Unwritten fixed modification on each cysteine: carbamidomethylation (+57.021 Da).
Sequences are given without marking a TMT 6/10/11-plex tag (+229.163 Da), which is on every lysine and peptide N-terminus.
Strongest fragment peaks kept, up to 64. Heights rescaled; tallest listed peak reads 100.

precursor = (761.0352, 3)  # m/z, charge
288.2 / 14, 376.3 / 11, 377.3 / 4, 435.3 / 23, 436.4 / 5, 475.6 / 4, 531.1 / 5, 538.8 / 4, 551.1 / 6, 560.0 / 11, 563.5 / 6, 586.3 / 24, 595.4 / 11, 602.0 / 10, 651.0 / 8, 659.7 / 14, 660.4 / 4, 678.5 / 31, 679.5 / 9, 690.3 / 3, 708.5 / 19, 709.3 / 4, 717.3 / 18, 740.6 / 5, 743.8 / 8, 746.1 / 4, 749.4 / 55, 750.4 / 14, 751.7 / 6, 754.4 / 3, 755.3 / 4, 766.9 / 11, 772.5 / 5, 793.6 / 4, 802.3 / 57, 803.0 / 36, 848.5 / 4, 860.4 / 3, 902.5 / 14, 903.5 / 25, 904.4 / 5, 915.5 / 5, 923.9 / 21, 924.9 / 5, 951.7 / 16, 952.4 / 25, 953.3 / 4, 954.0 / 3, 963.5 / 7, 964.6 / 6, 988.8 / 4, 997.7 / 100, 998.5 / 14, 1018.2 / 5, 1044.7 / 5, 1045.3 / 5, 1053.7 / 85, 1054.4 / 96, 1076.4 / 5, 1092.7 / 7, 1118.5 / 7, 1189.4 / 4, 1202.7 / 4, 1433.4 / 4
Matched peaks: y2 +LR (288.2), y3 +F (435.3), y4 +Q (563.5), y5 +D (678.5), y6 +A (749.4), y7 +V (848.5), y8 +D (963.5), y9 +E (1092.7), b5 (772.5), b6 +M (903.5), b8 +NT (1118.5), b8 2+ (560.0), b9 2+ +A (595.4), b10 2+ +E (659.7), b11 2+ +D (717.3), b12 2+ +V (766.9), b13 2+ +A (802.3), b15 2+ +DQ (923.9), b16 2+ +F (997.7), b17 2+ +L (1054.4), b5-H2O (754.4), b9-H2O 2+ (586.3), b10-H2O 2+ (651.0), b11-H2O 2+ (708.5), y3 13C (436.4), y5 13C (679.5), y6 13C (750.4), b6 13C (904.4)
Leading candidate: GQEDLMNTAEDVADQFLR - 99%
Chemical formula: C93[13C]4H154N25[15N]O35S
Theoretical neutral mass: 2280.0895 Da
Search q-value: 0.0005
Precursor neutral mass: 2280.084 Da

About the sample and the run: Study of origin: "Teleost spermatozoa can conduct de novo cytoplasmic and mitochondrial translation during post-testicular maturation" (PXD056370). Organism of origin: Sparus aurata. Peptides were generated by digestion with trypsin. Which fragmentation method? CID. Expect fragment mass errors of up to 0.5 m/z.